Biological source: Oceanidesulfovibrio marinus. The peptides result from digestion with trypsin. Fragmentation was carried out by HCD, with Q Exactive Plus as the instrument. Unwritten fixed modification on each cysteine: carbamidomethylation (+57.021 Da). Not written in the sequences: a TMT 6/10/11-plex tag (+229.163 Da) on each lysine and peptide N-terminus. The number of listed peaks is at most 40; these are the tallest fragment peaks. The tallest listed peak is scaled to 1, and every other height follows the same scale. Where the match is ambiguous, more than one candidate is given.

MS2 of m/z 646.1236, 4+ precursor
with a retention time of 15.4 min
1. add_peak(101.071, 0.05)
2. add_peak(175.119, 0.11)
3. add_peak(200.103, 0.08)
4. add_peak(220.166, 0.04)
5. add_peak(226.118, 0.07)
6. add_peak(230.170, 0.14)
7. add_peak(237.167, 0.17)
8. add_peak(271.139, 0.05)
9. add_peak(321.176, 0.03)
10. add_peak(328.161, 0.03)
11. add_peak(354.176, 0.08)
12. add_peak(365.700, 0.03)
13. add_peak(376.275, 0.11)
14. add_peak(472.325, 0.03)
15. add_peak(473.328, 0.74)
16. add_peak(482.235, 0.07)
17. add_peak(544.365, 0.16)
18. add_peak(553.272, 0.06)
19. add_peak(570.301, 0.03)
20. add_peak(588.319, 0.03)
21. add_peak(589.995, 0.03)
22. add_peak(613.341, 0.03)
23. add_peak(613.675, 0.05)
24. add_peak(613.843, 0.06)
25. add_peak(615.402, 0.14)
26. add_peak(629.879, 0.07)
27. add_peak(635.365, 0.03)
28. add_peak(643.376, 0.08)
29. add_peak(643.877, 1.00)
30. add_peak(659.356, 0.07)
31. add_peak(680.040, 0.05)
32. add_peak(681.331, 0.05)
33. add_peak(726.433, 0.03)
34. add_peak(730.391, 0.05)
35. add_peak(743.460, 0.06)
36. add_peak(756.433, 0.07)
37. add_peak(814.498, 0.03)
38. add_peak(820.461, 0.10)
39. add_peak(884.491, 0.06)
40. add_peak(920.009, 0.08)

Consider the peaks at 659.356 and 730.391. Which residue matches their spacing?
The match is alanine (A): gap 71.035, residue mass 71.037.

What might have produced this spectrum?
EQTAAQAKPQQQAQAAPK
Confidence in the match: 99%
Other candidates: n/a

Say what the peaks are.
{"101.071": "imm Q", "200.103": "int(AQ)", "226.118": "int(PQ)", "230.170": "tag ion", "237.167": "y_2^2", "271.139": "int(AAQ)", "328.161": "int(QQA)", "354.176": "int(PQQ)", "376.275": "y_1", "473.328": "y_2", "482.235": "int(PQQQ)", "544.365": "y_3", "553.272": "int(PQQQA)", "588.319": "b_3", "615.402": "y_4", "635.365": "b_8-NH3^2", "643.877": "b_8^2", "659.356": "b_4", "681.331": "int(PQQQAQ)", "726.433": "y_5-NH3", "730.391": "b_5", "743.460": "y_5", "756.433": "b_10^2", "814.498": "y_6", "820.461": "b_11^2", "884.491": "b_12^2", "920.009": "b_13^2"}

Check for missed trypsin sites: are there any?
No missed sites.

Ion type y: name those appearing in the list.
y1, y2, y3, y4, y5 and y6.